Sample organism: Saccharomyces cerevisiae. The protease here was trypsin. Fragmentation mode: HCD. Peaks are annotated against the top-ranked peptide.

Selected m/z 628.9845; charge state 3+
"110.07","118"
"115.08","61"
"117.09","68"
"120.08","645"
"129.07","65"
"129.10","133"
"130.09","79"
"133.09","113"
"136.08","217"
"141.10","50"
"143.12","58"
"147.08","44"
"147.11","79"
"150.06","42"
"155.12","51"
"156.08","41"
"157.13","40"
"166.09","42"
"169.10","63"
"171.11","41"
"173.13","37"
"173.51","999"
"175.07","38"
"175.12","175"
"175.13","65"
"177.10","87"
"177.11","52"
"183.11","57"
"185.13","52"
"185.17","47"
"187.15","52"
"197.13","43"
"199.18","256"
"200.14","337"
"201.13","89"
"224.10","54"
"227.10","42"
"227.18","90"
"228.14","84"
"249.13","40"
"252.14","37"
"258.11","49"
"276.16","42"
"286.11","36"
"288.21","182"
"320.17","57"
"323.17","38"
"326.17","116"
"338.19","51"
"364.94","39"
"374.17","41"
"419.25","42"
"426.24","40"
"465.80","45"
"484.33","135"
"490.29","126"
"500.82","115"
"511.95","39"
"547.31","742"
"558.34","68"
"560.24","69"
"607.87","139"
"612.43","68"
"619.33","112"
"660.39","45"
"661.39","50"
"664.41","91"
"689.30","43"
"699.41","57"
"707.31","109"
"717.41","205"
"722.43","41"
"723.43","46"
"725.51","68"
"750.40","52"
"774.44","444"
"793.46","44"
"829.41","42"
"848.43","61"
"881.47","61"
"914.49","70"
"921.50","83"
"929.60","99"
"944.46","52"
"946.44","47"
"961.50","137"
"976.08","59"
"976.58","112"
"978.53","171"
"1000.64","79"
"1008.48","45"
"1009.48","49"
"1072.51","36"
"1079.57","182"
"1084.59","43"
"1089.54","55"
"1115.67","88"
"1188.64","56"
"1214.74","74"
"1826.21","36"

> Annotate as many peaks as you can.
120.08 (imm. F) | 147.08 (a2) | 175.07 (b2) | 175.12 (y1) | 228.14 (internal GGI) | 258.11 (internal EGA) | 286.11 (b3-H2O) | 288.21 (y2) | 419.25 (y3) | 490.29 (y4) | 547.31 (y5) | 560.24 (b6) | 660.39 (y6) | 689.30 (b7-H2O) | 707.31 (b7) | 717.41 (y7) | 774.44 (y8) | 921.50 (y9) | 946.44 (b10-H2O) | 961.50 (y10-NH3) | 978.53 (y10) | 1079.57 (y11)

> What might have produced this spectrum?
* SSEGAQFVTGFGGIGAMLR, very strong

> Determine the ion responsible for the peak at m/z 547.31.
m/z 547.31: y5, the last 5 residues (GAMLR), charge 1+.

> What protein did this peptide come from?
Eukaryotic peptide chain release factor subunit 1 (SUP45, P12385), residues 391 to 409.

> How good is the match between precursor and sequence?
Theory gives m/z 628.9806; the error is then +6.2 ppm.